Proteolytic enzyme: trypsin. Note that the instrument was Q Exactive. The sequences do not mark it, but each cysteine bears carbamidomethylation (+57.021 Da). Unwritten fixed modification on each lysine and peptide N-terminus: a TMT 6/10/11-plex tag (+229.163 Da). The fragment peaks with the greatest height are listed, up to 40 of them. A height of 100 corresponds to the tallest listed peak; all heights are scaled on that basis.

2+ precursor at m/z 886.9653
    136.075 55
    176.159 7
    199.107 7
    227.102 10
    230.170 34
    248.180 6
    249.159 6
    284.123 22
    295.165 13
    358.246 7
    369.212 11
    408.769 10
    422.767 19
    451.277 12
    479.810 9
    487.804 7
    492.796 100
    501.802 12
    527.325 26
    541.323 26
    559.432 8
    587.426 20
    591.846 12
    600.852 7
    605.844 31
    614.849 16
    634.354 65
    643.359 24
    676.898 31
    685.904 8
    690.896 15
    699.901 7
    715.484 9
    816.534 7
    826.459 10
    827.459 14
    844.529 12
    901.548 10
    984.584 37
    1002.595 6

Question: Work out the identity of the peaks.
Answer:
y2 295.165
b1 587.426
b2 715.484
b3 844.529
b4 901.548
b5-H3PO4 984.584
b5-H3PO4(2+) 492.796
b6-H3PO4(2+) 541.323
b7-H3PO4(2+) 605.844
b8-H3PO4(2+) 634.354
b9-H3PO4(2+) 690.896
a1 559.432
a3 816.534
PE-CO internal 199.107
PE internal 227.102
PEG internal 284.123
imm Y 136.075
whole tag 230.170

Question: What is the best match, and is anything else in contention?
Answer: KQEGT[Phospho]PEGLYL - fairly high or KQEGTPEGLY[Phospho]L - very low
Localization is not certain.

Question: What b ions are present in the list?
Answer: b1, b2, b3 and b4.

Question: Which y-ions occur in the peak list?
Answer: y2.